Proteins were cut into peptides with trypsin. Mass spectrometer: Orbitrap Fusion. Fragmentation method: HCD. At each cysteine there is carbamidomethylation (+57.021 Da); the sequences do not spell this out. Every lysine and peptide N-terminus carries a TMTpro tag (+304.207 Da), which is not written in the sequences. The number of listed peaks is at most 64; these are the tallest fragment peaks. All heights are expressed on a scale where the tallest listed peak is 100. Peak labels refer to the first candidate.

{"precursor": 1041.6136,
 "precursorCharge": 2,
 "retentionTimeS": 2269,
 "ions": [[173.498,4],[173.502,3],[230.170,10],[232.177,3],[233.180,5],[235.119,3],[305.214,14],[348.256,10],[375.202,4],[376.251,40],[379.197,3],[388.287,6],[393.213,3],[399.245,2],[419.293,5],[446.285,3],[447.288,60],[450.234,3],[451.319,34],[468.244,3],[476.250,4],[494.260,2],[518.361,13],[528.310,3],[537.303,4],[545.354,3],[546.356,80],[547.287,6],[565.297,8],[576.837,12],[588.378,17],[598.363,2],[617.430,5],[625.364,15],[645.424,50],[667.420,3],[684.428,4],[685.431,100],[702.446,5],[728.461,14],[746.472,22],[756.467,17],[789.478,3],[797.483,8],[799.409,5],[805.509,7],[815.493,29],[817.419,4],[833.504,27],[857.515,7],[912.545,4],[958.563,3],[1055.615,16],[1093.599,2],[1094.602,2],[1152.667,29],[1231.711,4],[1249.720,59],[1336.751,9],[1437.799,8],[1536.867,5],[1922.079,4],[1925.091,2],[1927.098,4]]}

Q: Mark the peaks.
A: 235.119 [int. PH] | 305.214 [intact tag] | 348.256 [a1] | 376.251 [b1] | 379.197 [int. SPPP] | 393.213 [int. PPPT] | 419.293 [a2] | 447.288 [b2] | 451.319 [y1] | 468.244 [int. PPTTA] | 494.260 [int. PPPTT] | 518.361 [a3] | 528.310 [y7^2] | 546.356 [b3] | 565.297 [int. PPPTTA] | 576.837 [y8^2] | 588.378 [y2] | 617.430 [a4] | 625.364 [y9^2] | 645.424 [b4] | 667.420 [y3-18] | 685.431 [y3] | 728.461 [b5-18] | 746.472 [b5] | 756.467 [y4] | 805.509 [a6] | 815.493 [b6-18] | 833.504 [b6] | 857.515 [y5] | 912.545 [b7-18] | 958.563 [y6] | 1055.615 [y7] | 1152.667 [y8] | 1231.711 [y9-18] | 1249.720 [y9] | 1336.751 [y10] | 1437.799 [y11] | 1536.867 [y12]

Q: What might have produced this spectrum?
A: AAVVTSPPPTTAPHK (firm, 99%)

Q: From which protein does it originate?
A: Alpha-adducin (Add1, Q63028), residues 7 to 21.

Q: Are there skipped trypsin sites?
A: Missed sites: 0.

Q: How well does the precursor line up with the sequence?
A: The m/z should be 1041.6138 in theory, so the error is -0.2 ppm.